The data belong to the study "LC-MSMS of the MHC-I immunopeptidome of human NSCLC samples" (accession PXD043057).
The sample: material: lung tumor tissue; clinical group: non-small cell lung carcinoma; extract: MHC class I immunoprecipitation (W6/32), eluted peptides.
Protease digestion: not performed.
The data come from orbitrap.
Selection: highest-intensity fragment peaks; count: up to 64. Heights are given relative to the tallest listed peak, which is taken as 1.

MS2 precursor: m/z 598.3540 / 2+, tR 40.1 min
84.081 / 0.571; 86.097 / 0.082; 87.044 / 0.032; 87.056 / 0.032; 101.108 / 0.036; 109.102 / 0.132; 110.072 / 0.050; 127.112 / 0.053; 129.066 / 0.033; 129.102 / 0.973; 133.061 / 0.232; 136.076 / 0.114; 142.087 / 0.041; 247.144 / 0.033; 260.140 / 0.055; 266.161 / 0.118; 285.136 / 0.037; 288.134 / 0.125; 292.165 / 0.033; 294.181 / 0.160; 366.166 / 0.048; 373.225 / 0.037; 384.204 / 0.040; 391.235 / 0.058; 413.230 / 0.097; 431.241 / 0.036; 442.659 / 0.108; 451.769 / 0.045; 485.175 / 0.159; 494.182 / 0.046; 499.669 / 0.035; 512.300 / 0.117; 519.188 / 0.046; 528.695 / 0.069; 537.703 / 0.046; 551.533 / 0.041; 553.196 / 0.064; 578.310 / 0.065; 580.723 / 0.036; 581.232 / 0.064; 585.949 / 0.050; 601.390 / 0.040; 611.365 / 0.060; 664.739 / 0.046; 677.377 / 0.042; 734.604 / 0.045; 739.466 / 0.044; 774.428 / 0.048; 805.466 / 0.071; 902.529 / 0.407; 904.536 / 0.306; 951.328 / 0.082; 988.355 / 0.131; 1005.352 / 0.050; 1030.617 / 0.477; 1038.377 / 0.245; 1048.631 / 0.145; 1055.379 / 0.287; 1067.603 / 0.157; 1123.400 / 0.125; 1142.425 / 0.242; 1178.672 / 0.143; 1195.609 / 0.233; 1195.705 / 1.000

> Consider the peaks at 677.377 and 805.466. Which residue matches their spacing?
The gap is 128.089, which matches lysine (K), residue mass 128.095.

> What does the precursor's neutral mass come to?
1194.693 Da, the result of (m/z minus 1.00728) times 2.

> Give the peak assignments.
294.181 y2; 431.241 y3; 578.310 y4; 677.377 y5; 805.466 y6; 904.536 y7; 1067.603 y8; 292.165 b2; 391.235 b3; 902.529 b7; 451.769 b7 2+; 1030.617 b8; 413.230 y3-H2O; 373.225 b3-H2O; 101.108 a1; 1195.705 p; 384.204 VFH internal; 512.300 KVFH internal; 84.081 Imm-K-NH3; 110.072 Imm-H; 136.076 Imm-Y

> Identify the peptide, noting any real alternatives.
{"KYVKVFHKF": "confident, 99%"}

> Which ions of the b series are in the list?
b2, b3, b7 and b8.

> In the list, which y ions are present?
y2, y3, y4, y5, y6, y7 and y8.